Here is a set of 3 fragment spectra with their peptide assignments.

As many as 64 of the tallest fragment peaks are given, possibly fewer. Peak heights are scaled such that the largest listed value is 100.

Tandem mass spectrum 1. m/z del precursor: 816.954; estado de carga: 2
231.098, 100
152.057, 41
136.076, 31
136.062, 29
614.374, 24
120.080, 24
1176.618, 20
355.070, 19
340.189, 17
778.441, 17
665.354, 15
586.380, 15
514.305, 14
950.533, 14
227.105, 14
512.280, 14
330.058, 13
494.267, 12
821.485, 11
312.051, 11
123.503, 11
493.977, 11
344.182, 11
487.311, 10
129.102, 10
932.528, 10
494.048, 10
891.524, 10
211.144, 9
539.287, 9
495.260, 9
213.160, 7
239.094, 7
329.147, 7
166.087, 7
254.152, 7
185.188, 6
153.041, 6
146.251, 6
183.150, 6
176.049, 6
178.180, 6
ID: QNGIVPIVEPEILPD
Probability: 0.90
Competing matches: none in contention
Monoisotopic mass: 1631.8770 Da; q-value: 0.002
Ions assigned: 231.098 (y2) | 1176.618 (b11) | 665.354 (y6-H2O) | 950.533 (b9) | 512.280 (b5) | 494.267 (b5-H2O) | 821.485 (b8) | 344.182 (y3) | 932.528 (b9-H2O) | 495.260 (b5-NH3)

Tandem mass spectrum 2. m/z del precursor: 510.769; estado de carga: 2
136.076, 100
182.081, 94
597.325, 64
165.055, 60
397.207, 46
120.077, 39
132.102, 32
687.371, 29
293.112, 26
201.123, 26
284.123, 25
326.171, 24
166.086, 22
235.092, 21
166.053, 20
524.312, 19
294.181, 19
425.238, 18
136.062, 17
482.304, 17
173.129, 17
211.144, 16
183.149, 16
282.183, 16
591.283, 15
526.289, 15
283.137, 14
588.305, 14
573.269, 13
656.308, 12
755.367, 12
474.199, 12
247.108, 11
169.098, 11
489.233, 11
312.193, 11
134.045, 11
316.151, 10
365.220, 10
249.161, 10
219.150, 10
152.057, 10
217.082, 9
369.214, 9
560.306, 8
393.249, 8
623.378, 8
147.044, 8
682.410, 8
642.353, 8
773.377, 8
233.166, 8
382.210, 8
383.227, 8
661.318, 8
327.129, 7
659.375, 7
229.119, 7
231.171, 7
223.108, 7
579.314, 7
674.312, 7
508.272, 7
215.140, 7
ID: APITVDIEY
Probability: 0.99
Competing matches: none in contention
Monoisotopic mass: 1019.5175 Da; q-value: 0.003
Ions assigned: 136.076 (imm(Y)) | 182.081 (y1) | 597.325 (b6) | 293.112 (y2-H2O) | 294.181 (internal-PIT-H2O) | 482.304 (b5) | 282.183 (b3) | 526.289 (internal-PITVD) | 169.098 (b2) | 312.193 (internal-PIT) | 316.151 (internal-TVD) | 365.220 (b4-H2O) | 383.227 (b4) | 579.314 (b6-H2O)

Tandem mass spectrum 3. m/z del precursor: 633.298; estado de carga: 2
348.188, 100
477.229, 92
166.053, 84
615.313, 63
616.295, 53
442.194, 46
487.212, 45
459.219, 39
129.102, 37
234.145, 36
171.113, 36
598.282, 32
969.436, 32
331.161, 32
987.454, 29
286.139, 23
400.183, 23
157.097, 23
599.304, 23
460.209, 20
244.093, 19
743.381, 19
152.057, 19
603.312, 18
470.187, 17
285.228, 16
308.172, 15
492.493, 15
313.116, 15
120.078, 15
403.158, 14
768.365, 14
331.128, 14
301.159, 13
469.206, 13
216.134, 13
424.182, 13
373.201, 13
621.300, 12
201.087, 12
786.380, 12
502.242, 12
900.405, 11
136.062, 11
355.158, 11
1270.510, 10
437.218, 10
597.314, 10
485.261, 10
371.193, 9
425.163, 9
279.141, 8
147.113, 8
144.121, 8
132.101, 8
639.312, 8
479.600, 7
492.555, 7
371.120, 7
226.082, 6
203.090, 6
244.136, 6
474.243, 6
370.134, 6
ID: GIHETTFNSIM(+15.99)
Probability: 0.99
Competing matches: none in contention
Monoisotopic mass: 1264.5758 Da; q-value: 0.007
Ions assigned: 166.053 (y1) | 171.113 (b2) | 969.436 (b9-H2O) | 987.454 (b9) | 308.172 (b3) | 768.365 (b7-H2O) | 469.206 (internal-HETT) | 621.300 (b6-H2O) | 786.380 (b7) | 437.218 (b4) | 279.141 (y2) | 639.312 (b6)

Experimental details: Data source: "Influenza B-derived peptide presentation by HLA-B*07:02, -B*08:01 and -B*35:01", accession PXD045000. Source species: Homo sapiens. Recorded for this sample: strain: C1R.B*35:01; material: B-lymphoblastoid cells; genotype: transfected with HLA-B*35:01; treatment: uninfected; extract: HLA class I peptides immunopurified with W6/32 antibody; fraction: pool 1. Digestion enzyme: none used. Source instrument: Q Exactive.